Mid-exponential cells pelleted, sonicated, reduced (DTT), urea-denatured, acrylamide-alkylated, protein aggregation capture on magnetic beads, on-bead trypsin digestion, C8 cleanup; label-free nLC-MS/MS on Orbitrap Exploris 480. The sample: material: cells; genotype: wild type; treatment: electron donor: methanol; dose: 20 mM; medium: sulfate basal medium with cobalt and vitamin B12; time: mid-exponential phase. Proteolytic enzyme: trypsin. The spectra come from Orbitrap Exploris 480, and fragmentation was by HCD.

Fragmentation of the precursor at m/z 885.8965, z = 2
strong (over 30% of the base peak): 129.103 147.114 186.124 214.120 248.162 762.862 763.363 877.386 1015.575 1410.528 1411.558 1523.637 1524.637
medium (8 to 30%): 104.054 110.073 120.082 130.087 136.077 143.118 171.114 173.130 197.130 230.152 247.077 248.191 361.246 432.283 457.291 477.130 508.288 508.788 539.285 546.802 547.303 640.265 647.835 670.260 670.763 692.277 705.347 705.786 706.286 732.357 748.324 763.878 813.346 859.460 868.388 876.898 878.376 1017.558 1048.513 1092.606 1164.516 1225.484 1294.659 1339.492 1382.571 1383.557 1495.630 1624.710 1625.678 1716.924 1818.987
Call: MDDDSDGRFWNALTK (99%)
Modifications: none | Elemental formula: C75H111N21O27S | Calculated mass: 1769.7679 Da | Precursor error: +6.0 ppm | Share of listed intensity explained: 61% | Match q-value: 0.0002 | Neutral mass: 1769.778 Da | Order taken from the database: M1-D2, S5-D6, G7-N11
Fragment assignments: 104.05 [imm. M] | 120.08 [imm. F] | 129.10 [y1-H2O] | 130.09 [y1-NH3] | 147.11 [y1] | 230.15 [y2-H2O] | 247.08 [b2] | 248.16 [y2] | 361.25 [y3] | 432.28 [y4] | 477.13 [b4] | 546.80 [y9 2+] | 547.30 [y9 2+ isotope] | 647.84 [y11 2+] | 670.26 [b11 2+] | 670.76 [b11 2+ isotope] | 705.35 [y12 2+] | 705.79 [b12 2+] | 706.29 [b12 2+ isotope] | 762.86 [y13 2+] | 763.36 [y13 2+ isotope] | 876.90 [prec-H2O 2+] | 877.39 [prec-NH3 2+] | 1017.56 [y8-H2O] | 1092.61 [y9] | 1294.66 [y11] | 1339.49 [b11] | 1410.53 [b12] | 1495.63 [a13] | 1523.64 [b13] | 1524.64 [b13 isotope]